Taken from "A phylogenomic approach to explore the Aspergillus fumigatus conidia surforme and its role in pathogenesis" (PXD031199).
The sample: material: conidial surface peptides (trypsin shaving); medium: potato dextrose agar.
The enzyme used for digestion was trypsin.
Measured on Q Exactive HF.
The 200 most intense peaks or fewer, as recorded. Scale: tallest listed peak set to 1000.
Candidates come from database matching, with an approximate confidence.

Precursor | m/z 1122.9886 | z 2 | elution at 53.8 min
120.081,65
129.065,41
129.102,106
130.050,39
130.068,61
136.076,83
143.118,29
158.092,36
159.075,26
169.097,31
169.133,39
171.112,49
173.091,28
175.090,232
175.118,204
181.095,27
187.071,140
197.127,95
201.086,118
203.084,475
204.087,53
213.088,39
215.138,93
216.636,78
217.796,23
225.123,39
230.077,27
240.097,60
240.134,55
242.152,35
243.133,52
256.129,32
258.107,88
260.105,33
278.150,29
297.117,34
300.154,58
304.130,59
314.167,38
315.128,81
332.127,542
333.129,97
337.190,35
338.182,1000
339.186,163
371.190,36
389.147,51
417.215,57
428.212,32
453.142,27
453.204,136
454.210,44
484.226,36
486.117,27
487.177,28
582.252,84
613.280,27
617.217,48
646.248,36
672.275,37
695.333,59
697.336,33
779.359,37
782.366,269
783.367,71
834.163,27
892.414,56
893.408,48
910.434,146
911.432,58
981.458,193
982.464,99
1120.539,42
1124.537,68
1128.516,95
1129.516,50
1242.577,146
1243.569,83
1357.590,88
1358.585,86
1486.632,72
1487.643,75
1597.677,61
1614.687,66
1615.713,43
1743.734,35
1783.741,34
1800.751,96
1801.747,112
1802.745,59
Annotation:
  175.118 y1 +R
  338.182 y2 +Y
  453.204 y3 +D
  582.252 y4 +E
  695.333 y5 +L
  782.366 y6 +S
  910.434 y7 +Q
  981.458 y8 +A
  1128.516 y9 +F
  1242.577 y10 +N
  1357.590 y11 +D
  1486.632 y12 +E
  1614.687 y13 +Q
  1743.734 y14 +E
  1800.751 y15 +G
  203.084 b2 +MA
  332.127 b3 +E
  158.092 y1-NH3
  892.414 y7-H2O
  613.280 y10-NH3(2+)
  1597.677 y13-NH3
  1783.741 y15-NH3
  484.226 b5-H2O
  175.090 a2
  304.130 a3
  143.118 IG-CO internal
  159.075 GE-CO internal
  171.112 IG internal
  173.091 AE-CO internal
  187.071 GE internal
  201.086 AE internal
  215.138 EI-CO internal
  225.123 EI-H2O internal
  230.077 DN internal
  240.097 EQ-H2O internal
  243.133 EI internal
  258.107 EQ internal
  297.117 GEQ-H2O internal
  300.154 EIG internal
  314.167 AEI internal
  315.128 GEQ internal
  371.190 AEIG internal
  428.212 IGEQ internal
  487.177 QEDN internal
  120.081 Imm-F
  136.076 Imm-Y
  204.087 b2 isotope
  333.129 b3 isotope
  339.186 y2 isotope
  454.210 y3 isotope
  783.367 y6 isotope
  911.432 y7 isotope
  982.464 y8 isotope
  1129.516 y9 isotope
  1358.585 y11 isotope
  1487.643 y12 isotope
  1801.747 y15 isotope
  1802.745 y15 2nd isotope
Possible sequences:
1. MAEIGEQEDNFAQSLEDYR (0.99)
Elemental formula: C94H141N25O37S
Calculated monoisotopic mass: 2243.9641 Da
Matched intensity: 81%
Bond coverage: 17 of 18
Measured neutral mass: 2243.963 Da
Specificity: one end was not made by the enzyme
Residues whose order the peaks leave open: M1-A2